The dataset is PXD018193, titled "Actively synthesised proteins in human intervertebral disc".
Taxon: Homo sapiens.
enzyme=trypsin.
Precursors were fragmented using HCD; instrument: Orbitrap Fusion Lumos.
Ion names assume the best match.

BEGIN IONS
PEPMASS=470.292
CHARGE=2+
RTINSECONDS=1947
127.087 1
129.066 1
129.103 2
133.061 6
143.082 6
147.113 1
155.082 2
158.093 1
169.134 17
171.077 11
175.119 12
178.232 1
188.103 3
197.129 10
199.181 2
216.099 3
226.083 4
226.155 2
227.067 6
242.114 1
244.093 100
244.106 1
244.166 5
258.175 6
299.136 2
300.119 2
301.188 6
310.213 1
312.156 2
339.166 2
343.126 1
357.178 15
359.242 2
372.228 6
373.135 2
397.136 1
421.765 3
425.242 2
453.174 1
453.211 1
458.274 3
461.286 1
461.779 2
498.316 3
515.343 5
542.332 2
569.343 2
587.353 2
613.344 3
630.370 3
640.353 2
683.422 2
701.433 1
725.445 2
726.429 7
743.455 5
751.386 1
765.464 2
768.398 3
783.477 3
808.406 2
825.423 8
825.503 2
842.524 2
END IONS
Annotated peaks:
| m/z | ion |
|---|---|
| 175.119 | y1 +R |
| 515.343 | y4 +AIR |
| 258.175 | y4++ |
| 630.370 | y5 +D |
| 743.455 | y6 +L |
| 372.228 | y6++ |
| 842.524 | y7 +V |
| 421.765 | y7++ |
| 197.129 | b2 +PV |
| 310.213 | b3 +L |
| 425.242 | b4 +D |
| 765.464 | b7 +AIR |
| 158.093 | y1-NH3 |
| 498.316 | y4-NH3 |
| 613.344 | y5-NH3 |
| 725.445 | y6-H2O |
| 726.429 | y6-NH3 |
| 825.503 | y7-NH3 |
| 169.134 | a2 |
| 461.286 | p-H2O++ |
| 461.779 | p-NH3++ |
Proposed peptide: PVLDAIRR
Match confidence: almost certain
Also possible: nothing close
Formula: C41H74N14O11
Calculated monoisotopic mass: 938.5661 Da
Bonds covered: 5 of 7
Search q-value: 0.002
Taxon: Homo sapiens
Neutral mass: 938.569 Da
Order not shown by the fragments: A5-R7